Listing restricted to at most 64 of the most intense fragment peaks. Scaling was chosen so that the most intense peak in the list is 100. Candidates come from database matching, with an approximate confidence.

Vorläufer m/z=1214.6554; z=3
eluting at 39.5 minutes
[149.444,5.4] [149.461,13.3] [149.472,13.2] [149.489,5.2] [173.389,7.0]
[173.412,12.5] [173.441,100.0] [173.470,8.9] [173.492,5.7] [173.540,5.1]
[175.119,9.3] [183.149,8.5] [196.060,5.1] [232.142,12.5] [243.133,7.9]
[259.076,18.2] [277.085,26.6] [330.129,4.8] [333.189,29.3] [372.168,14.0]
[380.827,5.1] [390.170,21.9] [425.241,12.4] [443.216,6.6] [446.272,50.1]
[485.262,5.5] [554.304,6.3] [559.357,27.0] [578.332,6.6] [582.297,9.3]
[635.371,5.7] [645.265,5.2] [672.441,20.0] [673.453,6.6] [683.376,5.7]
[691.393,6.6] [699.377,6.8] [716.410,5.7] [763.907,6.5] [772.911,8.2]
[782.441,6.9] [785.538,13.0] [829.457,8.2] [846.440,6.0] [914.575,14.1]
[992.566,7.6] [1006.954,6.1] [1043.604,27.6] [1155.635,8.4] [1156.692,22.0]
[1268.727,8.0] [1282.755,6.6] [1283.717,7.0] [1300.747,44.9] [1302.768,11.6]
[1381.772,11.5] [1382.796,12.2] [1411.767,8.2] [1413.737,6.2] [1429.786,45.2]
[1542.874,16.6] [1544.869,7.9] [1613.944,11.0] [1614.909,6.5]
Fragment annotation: y1 (175.119), y2 (232.142), y3 (333.189), y4 (446.272), y5 (559.357), y6 (672.441), y7 (785.538), y8 (914.575), y9 (1043.604), y10 (1156.692), y12 (1300.747), y13 (1429.786), y14 (1542.874), b2 (277.085), b3 (390.170), b6 (699.377), b13^2 (772.911), b14^2 (829.457), y12-H2O (1282.755), y12-NH3 (1283.717), y13-H2O (1411.767), b2-H2O (259.076), b5-H2O (582.297), b13-H2O^2 (763.907), internal IE (243.133), internal EEA (330.129), internal PIVD (425.241), internal IEEA (443.216), internal IIEE (485.262)
What it could be:
1. EM(+15.99)LPIVDKPTLQYIIEEAIESGIEEILIITGR: 0.99
Molecular formula: C164H273N37O53S
Share of listed intensity explained: 57%
Bonds covered: 18 of 31
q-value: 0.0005
Species: Clostridioides difficile
Residues whose order the peaks leave open: E1-M2, P4-V6, D7-Y13, I15-A18, S21-G22

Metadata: Species sampled: Clostridioides difficile 630. Conditions of this sample: strain: 630; material: cell lysate; extract: RNA-bait pull-down eluate (streptavidin beads). Protein digestion was performed with trypsin. The peptide ions were fragmented by HCD; the mass spectrometer was Orbitrap Fusion.